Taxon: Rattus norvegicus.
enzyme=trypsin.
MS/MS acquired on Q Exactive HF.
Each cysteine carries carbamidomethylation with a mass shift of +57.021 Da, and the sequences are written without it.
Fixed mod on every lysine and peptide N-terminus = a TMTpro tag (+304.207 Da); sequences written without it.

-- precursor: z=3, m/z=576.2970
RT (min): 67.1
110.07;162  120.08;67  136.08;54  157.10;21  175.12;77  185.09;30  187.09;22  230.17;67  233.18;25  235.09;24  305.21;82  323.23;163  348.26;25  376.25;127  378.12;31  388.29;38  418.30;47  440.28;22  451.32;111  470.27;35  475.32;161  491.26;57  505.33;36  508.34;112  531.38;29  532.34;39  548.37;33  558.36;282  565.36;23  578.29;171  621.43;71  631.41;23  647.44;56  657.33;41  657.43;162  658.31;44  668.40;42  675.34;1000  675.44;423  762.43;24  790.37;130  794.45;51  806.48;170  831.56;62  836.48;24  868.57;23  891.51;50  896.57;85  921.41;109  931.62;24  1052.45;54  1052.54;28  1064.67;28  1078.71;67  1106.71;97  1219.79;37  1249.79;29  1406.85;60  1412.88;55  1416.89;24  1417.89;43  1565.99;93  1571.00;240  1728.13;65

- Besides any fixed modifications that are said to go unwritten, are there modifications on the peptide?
  None.

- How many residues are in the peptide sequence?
  The peptide has 13 residues.

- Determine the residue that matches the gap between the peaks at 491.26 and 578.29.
  The two peaks differ by 87.03; this matches serine (S), residue mass 87.03.

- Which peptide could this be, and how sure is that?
  AVTVMMDPSSTQR - high, 99%

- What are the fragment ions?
  157.10 = int. PS-CO; 175.12 = y1; 185.09 = int. PS; 305.21 = intact tag; 348.26 = a1; 376.25 = b1; 378.12 = int. MMD; 475.32 = b2; 491.26 = y4; 548.37 = a3; 558.36 = b3-H2O; 578.29 = y5; 647.44 = a4; 657.33 = y6-H2O; 657.43 = b4-H2O; 658.31 = y6-NH3; 675.34 = y6; 675.44 = b4; 790.37 = y7; 806.48 = b5; 921.41 = y8; 1052.45 = y9; 1052.54 = b7
Likely co-fragmented peptide: VTYPAPPQVPPTR (3+, m/z 576.33): 470.27 = y4; 505.33 = b2; 668.40 = b3; 794.45 = y7; 836.48 = b5; 891.51 = y8